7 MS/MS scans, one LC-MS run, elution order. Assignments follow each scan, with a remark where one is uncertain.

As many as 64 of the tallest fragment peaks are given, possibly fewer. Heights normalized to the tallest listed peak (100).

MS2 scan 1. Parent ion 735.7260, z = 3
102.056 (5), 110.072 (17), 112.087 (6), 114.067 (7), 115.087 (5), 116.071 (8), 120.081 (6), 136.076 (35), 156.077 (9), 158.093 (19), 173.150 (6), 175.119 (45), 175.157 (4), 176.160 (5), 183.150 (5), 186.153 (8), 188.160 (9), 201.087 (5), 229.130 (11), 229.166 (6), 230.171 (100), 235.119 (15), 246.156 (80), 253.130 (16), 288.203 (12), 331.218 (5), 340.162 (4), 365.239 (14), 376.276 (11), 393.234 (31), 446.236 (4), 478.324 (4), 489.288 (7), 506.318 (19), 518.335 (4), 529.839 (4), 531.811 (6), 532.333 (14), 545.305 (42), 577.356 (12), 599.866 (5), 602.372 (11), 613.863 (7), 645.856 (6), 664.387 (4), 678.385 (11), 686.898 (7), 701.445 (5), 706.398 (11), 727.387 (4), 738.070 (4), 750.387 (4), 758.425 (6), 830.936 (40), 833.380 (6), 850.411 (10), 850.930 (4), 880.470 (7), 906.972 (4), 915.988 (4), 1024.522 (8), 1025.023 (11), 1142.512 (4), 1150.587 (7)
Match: [+229.1629]-YLAEK[+229.1629]YEW[+3.9949]DVAEAR - 90%
Monoisotopic mass: 2204.1519 Da
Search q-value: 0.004
Measured neutral mass: 2204.156 Da
Stretches of unproven order: W8-D9
Ions assigned: 175.119 is y1; 246.156 is y2; 446.236 is y4; 545.305 is y5; 850.411 is y7; 1142.512 is y9; 750.387 is y10^2; 906.972 is y13^2; 393.234 is b1; 506.318 is b2; 577.356 is b3; 706.398 is b4; 532.333 is b5^2; 613.863 is b6^2; 678.385 is b7^2; 830.936 is b9^2; 880.470 is b10^2; 915.988 is b11^2; 158.093 is y1-17; 229.130 is y2-17; 833.380 is y7-17; 365.239 is a1; 478.324 is a2; 201.087 is internal AE; 102.056 is immonium E; 112.087 is immonium R-17; 136.076 is immonium Y; 230.171 is cleaved tag

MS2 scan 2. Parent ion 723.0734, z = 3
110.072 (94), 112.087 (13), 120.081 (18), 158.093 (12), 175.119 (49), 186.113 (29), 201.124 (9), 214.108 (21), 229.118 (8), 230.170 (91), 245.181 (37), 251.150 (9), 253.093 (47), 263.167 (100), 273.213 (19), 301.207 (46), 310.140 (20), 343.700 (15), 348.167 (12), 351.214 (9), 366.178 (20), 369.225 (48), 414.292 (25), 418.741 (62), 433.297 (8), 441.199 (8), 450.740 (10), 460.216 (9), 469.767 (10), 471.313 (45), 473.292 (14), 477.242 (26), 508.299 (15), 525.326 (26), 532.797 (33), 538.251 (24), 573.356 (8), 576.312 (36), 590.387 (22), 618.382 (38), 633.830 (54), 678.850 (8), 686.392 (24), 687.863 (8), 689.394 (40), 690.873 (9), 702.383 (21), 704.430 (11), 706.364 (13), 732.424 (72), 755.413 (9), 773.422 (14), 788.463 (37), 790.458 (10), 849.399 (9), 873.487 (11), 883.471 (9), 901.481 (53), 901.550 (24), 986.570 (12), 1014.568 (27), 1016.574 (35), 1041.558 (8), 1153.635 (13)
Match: [+229.1629]-LDK[+100.0160]SQIHDIVLVGGSTR - 90%
Monoisotopic mass: 2166.1847 Da
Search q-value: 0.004
Measured neutral mass: 2166.198 Da
Stretches of unproven order: L1-K3, G13-T16
Ions assigned: 175.119 is y1; 477.242 is y5; 576.312 is y6; 689.394 is y7; 788.463 is y8; 901.550 is y9; 1016.574 is y10; 1153.635 is y11; 686.392 is b3; 343.700 is b3^2; 773.422 is b4; 901.481 is b5; 1014.568 is b6; 633.830 is b8^2; 158.093 is y1-17; 460.216 is y5-17; 755.413 is b4-18; 883.471 is b5-18; 873.487 is a5; 986.570 is a6; 366.178 is internal IHD; 110.072 is immonium H; 112.087 is immonium R-17; 230.170 is cleaved tag

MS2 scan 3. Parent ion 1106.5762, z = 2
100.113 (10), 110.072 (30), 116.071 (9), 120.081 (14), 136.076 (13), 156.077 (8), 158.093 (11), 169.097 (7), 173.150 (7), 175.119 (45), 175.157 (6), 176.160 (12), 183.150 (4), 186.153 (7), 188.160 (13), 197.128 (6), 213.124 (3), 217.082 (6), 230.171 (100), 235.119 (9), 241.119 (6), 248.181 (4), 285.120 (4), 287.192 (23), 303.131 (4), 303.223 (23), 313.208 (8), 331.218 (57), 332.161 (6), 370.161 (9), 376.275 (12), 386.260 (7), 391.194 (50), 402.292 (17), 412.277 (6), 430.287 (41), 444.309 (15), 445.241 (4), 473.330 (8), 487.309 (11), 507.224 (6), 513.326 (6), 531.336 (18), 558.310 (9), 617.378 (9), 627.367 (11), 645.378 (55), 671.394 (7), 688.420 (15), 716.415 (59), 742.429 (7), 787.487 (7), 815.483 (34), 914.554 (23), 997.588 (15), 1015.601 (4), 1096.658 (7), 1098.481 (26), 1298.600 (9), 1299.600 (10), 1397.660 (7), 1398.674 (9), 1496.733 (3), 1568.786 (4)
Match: [+229.1629]-TVTNAVVTVPAYFNDSQ[+0.9840]R - 98%
Monoisotopic mass: 2211.1375 Da
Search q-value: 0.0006
Measured neutral mass: 2211.138 Da
Stretches of unproven order: P10-D15, S16-Q17
Ions assigned: 175.119 is y1; 391.194 is y3; 1098.481 is y9; 1298.600 is y11; 1397.660 is y12; 1496.733 is y13; 331.218 is b1; 430.287 is b2; 531.336 is b3; 645.378 is b4; 716.415 is b5; 815.483 is b6; 914.554 is b7; 1015.601 is b8; 158.093 is y1-17; 412.277 is b2-18; 513.326 is b3-18; 627.367 is b4-18; 997.588 is b8-18; 1096.658 is b9-18; 303.223 is a1; 402.292 is a2; 617.378 is a4; 688.420 is a5; 787.487 is a6; 169.097 is internal PA; 197.128 is internal VP; 217.082 is internal SQ[+0.9840]; 332.161 is internal PAY; 120.081 is immonium F; 136.076 is immonium Y; 230.171 is cleaved tag; 1299.600 is y11 M+1; 1398.674 is y12 M+1

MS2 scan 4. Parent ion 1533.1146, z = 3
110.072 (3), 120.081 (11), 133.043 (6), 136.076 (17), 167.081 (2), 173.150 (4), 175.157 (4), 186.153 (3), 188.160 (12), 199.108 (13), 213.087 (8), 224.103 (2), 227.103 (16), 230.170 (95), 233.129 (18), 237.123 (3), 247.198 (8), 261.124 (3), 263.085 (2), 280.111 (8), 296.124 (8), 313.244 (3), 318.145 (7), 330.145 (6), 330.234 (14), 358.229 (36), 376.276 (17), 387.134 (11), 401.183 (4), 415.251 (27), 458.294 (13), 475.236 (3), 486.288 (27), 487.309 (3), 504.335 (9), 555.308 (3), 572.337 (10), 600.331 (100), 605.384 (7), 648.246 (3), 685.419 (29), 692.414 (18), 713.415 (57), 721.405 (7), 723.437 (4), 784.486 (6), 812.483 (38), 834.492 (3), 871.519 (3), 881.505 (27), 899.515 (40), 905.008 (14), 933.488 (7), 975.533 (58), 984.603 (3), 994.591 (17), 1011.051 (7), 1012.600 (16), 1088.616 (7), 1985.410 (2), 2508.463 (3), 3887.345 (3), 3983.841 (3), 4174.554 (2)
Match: [+229.1629]-QGANIVSLPEC[+57.0215]FNSPYGTTYFPDYAEK[+229.1629]IPGESTQK[+229.1629] at M+1 - 95%; alternatively [+229.1629]-QGANIVSLPEC[+57.0215]FN[+0.9840]SPYGTTYFPDYAEK[+229.1629]IPGESTQK[+229.1629] - 5%
Monoisotopic mass: 4595.3139 Da
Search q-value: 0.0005
Measured neutral mass: 4596.322 Da (M+1 peak)
Stretches of unproven order: P9-F21, P22-D23, Y24-E26, P29-E31
Ions assigned for the first candidate: 376.276 is y1; 504.335 is y2; 605.384 is y3; 692.414 is y4; 975.533 is y7; 1088.616 is y8; 723.437 is y9^2; 905.008 is y12^2; 1011.051 is y14^2; 358.229 is b1; 415.251 is b2; 486.288 is b3; 600.331 is b4; 713.415 is b5; 812.483 is b6; 899.515 is b7; 1012.600 is b8; 487.309 is y2-17; 881.505 is b7-18; 994.591 is b8-18; 330.234 is a1; 458.294 is a3; 572.337 is a4; 685.419 is a5; 784.486 is a6; 871.519 is a7; 984.603 is a8; 199.108 is internal PE-28; 213.087 is internal PD; 227.103 is internal PE; 233.129 is internal PY-28; 261.124 is internal PY; 318.145 is internal PYG; 387.134 is internal PEC[+57.0215]; 648.246 is internal PEC[+57.0215]FN; 721.405 is internal YAEK[+229.1629]; 933.488 is internal PDYAEK[+229.1629]; 120.081 is immonium F; 133.043 is immonium C(cam); 136.076 is immonium Y; 230.170 is cleaved tag

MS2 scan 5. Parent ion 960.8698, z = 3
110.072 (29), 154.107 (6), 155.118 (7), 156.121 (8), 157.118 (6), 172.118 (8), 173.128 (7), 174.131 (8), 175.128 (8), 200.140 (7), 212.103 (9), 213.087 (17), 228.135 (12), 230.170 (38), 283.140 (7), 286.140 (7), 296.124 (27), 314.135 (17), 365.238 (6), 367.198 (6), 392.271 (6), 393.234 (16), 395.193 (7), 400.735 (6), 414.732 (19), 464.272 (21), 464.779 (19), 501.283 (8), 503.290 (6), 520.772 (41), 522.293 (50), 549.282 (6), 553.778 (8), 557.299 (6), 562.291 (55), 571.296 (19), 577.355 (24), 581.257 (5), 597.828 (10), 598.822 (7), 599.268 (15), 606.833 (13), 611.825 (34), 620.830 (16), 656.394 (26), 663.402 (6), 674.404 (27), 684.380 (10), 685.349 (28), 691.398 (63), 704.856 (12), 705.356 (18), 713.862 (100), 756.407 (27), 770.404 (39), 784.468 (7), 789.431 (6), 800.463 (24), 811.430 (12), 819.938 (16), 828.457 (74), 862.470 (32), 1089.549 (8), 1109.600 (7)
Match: [+229.1629]-YALNHPDTVEGLVLINIDP[+15.9949]NAK[+229.1629] - 75%
Measured neutral mass: 2879.588 Da
Ions assigned: 674.404 is y4; 789.431 is y5; 393.234 is b1; 464.272 is b2; 577.355 is b3; 691.398 is b4; 828.457 is b5; 414.732 is b5^2; 520.772 is b7^2; 571.296 is b8^2; 620.830 is b9^2; 685.349 is b10^2; 713.862 is b11^2; 770.404 is b12^2; 819.938 is b13^2; 656.394 is y4-18; 811.430 is b5-17; 562.291 is b8-18^2; 611.825 is b9-18^2; 704.856 is b11-18^2; 705.356 is b11-17^2; 365.238 is a1; 663.402 is a4; 800.463 is a5; 200.140 is internal LN-28; 213.087 is internal PD; 228.135 is internal LN; 286.140 is internal VEG; 296.124 is internal PDT-18; 314.135 is internal PDT; 599.268 is internal PDTVEG; 110.072 is immonium H; 230.170 is cleaved tag

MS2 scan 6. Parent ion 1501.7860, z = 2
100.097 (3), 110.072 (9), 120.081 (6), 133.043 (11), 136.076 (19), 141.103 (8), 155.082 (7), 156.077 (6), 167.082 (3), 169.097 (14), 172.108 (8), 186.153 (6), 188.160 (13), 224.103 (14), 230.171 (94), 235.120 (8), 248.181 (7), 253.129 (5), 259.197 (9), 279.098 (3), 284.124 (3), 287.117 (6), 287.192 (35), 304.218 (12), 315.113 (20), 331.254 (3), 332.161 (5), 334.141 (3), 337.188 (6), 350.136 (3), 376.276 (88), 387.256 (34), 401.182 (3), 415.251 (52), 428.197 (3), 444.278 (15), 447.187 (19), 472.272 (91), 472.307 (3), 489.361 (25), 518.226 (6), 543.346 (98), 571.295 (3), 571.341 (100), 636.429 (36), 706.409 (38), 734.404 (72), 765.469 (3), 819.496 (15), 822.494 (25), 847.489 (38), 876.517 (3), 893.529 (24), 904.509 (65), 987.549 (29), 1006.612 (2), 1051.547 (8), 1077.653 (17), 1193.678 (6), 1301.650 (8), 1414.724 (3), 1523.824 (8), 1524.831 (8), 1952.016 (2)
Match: [+229.1629]-GQGVYLGM[+15.9949]PGC[+57.0215]LPAYDALAGEFIK[+229.1629] at M+1 - 95%
Monoisotopic mass: 3000.5495 Da
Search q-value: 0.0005
Measured neutral mass: 3001.557 Da (M+1 peak)
Stretches of unproven order: P9-L12, P13-D16
Ions assigned: 376.276 is y1; 489.361 is y2; 636.429 is y3; 765.469 is y4; 822.494 is y5; 893.529 is y6; 1006.612 is y7; 1077.653 is y8; 1523.824 is y12; 287.192 is b1; 415.251 is b2; 472.272 is b3; 571.341 is b4; 734.404 is b5; 847.489 is b6; 904.509 is b7; 1051.547 is b8; 987.549 is b8-64; 1301.650 is b11-64; 259.197 is a1; 387.256 is a2; 444.278 is a3; 543.346 is a4; 706.409 is a5; 819.496 is a6; 876.517 is a7; 141.103 is internal PA-28; 155.082 is internal PG; 169.097 is internal PA; 279.098 is internal YD; 315.113 is internal PGC[+57.0215]; 332.161 is internal PAY; 334.141 is internal GEF; 350.136 is internal AYD; 428.197 is internal PGC[+57.0215]L; 447.187 is internal PAYD; 518.226 is internal PAYDA; 120.081 is immonium F; 133.043 is immonium C(cam); 136.076 is immonium Y; 230.171 is cleaved tag; 1524.831 is y12 M+1

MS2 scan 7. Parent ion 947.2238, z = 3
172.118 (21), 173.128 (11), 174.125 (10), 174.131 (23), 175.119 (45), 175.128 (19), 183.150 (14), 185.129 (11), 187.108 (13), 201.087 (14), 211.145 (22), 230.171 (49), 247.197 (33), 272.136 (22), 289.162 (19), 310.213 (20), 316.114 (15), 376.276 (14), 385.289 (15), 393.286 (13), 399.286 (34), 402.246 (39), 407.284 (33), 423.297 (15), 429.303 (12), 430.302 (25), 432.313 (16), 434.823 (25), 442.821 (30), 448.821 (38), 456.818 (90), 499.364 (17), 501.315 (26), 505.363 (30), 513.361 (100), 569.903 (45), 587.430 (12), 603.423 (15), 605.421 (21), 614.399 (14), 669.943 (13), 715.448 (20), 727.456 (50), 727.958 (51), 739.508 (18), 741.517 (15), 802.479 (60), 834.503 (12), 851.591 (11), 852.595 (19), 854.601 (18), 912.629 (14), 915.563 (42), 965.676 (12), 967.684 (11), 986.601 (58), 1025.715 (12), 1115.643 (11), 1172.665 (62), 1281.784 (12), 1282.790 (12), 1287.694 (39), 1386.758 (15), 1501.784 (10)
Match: [+229.1629]-K[+229.1629]P[+15.9949]LVIIAEDVDGEALSTLVLNR - 70%
Measured neutral mass: 2838.650 Da
Ions assigned: 175.119 is y1; 289.162 is y2; 402.246 is y3; 501.315 is y4; 614.399 is y5; 715.448 is y6; 802.479 is y7; 915.563 is y8; 986.601 is y9; 1115.643 is y10; 1172.665 is y11; 1287.694 is y12; 1386.758 is y13; 1501.784 is y14; 587.430 is b1; 407.284 is b3^2; 912.629 is b4; 456.818 is b4^2; 1025.715 is b5; 513.361 is b5^2; 569.903 is b6^2; 605.421 is b7^2; 669.943 is b8^2; 727.456 is b9^2; 834.503 is b11^2; 272.136 is y2-17; 185.129 is internal IA; 201.087 is internal AE; 316.114 is internal AED; 230.171 is cleaved tag; 727.958 is b9^2 M+1

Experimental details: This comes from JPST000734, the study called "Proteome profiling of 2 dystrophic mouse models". Source species: Mus musculus. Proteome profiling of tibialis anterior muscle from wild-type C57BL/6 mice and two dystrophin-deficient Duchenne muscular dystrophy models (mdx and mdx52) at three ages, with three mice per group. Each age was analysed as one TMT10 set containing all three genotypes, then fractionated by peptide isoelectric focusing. Sample details: strain: C57BL/6 background; material: tibialis anterior muscle; health: mixed: healthy and Duchenne muscular dystrophy models; time: 16 weeks of age; multiplexed genotypes: wild type, mdx, mdx52 (3 mice each); fraction: IEF fraction 46. Protease: trypsin. Instrument = Q Exactive; fragmentation = HCD.